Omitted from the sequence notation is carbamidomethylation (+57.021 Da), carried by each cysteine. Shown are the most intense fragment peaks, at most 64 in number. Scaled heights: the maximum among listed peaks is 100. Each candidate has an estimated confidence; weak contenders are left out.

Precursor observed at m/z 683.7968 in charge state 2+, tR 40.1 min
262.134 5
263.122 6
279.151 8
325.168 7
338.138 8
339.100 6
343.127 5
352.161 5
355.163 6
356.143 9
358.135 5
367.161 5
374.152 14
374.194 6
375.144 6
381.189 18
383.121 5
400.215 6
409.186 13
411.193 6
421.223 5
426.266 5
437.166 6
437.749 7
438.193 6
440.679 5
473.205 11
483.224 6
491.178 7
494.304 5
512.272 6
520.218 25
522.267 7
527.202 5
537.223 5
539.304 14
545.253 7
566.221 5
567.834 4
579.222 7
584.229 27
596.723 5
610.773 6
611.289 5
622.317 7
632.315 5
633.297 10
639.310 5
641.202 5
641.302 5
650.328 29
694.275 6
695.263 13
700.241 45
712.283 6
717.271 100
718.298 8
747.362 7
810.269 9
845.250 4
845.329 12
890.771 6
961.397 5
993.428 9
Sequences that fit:
  GFGFIQPEDGGQD (0.80)
Neutral mass: 1365.579 Da
Interpreted peaks:
  491.178 y5
  717.271 y7
  845.329 y8
  409.186 b4
  522.267 b5
  650.328 b6
  358.135 y4-H2O
  700.241 y7-NH3
  632.315 b6-H2O
  633.297 b6-NH3
  381.189 a4
  355.163 int(QPE)
  584.229 int(PEDGGQ)

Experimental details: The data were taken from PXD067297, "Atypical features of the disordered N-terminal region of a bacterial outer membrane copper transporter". Sample: Caulobacter vibrioides NA1000. The sample: strain: NA1000; medium: PYE. The digestion used trypsin. Analysis was carried out on timsTOF Pro.